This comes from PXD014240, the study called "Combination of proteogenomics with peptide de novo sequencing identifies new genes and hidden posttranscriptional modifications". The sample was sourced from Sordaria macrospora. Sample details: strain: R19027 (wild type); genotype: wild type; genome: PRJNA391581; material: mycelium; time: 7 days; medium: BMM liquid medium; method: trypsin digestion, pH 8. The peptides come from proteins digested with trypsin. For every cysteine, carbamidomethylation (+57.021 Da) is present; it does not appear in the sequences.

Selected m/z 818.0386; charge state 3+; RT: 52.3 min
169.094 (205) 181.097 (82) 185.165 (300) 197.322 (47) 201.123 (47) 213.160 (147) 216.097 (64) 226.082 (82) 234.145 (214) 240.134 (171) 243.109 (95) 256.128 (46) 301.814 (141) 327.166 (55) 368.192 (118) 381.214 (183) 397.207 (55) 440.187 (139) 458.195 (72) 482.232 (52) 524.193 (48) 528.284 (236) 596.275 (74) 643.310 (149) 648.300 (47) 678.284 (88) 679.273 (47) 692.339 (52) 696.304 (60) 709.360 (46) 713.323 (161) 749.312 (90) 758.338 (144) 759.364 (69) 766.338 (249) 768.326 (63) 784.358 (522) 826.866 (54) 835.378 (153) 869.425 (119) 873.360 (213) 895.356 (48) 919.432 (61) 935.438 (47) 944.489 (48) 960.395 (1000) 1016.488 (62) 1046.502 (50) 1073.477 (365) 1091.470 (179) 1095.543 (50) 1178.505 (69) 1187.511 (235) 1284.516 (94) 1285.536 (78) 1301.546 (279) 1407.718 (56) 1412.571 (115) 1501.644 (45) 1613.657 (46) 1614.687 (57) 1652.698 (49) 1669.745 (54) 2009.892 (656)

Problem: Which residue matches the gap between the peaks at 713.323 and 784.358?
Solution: The two peaks differ by 71.035; this matches alanine (A), residue mass 71.037.

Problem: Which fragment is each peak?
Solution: 234.145 y(2) +SK, 381.214 y(3) +F, 528.284 y(4) +F, 643.310 y(5) +D, 758.338 y(6) +D, 873.360 y(7) +D, 960.395 y(8) +S, 1073.477 y(9) +L, 1187.511 y(10) +N, 1301.546 y(11) +N, 243.109 b(2) +QN, 458.195 b(4) +TN, 713.323 b(7) +PSA, 784.358 b(8) +A, 256.128 y(4)-NH3++, 226.082 b(2)-NH3, 440.187 b(4)-H2O, 696.304 b(7)-NH3, 766.338 b(8)-H2O, 201.123 int(LS), 216.097 int(NT), 240.134 int(AAP), 327.166 int(PSAA), 368.192 int(PAAQ), 482.232 int(PAAQN), 596.275 int(PAAQNN)

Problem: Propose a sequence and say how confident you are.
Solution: QNTNPSAAPAAQNNLSDDDFFSK
Match confidence: 0.99
Runners-up: none in contention

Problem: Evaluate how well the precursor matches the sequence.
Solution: The expected m/z is 818.0386, making the error 0.0 ppm.